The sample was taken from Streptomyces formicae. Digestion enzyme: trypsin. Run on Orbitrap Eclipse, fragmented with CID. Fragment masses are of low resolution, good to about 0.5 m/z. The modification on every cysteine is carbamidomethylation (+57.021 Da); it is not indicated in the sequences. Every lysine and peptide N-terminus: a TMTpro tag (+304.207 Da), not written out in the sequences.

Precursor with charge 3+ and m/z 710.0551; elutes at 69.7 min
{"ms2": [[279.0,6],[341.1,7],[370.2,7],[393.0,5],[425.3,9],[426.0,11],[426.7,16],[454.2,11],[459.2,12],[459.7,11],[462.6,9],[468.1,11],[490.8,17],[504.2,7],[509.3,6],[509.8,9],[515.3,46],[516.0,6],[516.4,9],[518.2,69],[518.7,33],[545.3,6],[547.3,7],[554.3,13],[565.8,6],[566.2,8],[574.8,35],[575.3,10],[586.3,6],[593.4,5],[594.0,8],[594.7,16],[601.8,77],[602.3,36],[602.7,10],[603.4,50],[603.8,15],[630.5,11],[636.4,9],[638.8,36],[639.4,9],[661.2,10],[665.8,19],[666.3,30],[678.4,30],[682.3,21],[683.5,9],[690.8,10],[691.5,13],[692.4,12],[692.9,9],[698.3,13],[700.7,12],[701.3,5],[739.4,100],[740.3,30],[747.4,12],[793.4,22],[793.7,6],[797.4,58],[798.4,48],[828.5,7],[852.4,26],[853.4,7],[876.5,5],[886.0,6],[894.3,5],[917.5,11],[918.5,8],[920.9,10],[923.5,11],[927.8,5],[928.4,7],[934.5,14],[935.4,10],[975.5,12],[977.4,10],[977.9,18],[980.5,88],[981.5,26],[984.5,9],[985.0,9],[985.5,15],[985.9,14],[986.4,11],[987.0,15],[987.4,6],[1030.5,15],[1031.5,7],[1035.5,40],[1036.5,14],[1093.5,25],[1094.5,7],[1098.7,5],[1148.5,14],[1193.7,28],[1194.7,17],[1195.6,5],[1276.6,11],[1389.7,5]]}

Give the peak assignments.
370.2: y7++ | 425.3: y3+ | 426.7: y8++ | 490.8: y10++ | 515.3: b2+ | 518.2: b6++ | 547.3: y11++ | 554.3: y4+ | 574.8: b7++ | 603.4: b8++ | 638.8: b9++ | 678.4: b3+ | 682.3: y6+ | 739.4: y7+ | 740.3: y7+ isotope | 793.4: b4+ | 852.4: y8+ | 853.4: y8+ isotope | 920.9: b15++ | 923.5: y9+ | 977.4: b16++ | 980.5: y10+ | 981.5: y10+ isotope | 1035.5: b6+ | 1036.5: b6+ isotope | 1093.5: y11+ | 1094.5: y11+ isotope | 1148.5: b7+ | 1276.6: b9+ | 1389.7: b10+

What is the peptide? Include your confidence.
  PIYDNQIGALGGAEHLR - 99%

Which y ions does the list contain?
y3, y4, y6, y7, y8, y9, y10 and y11.

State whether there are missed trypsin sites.
Zero.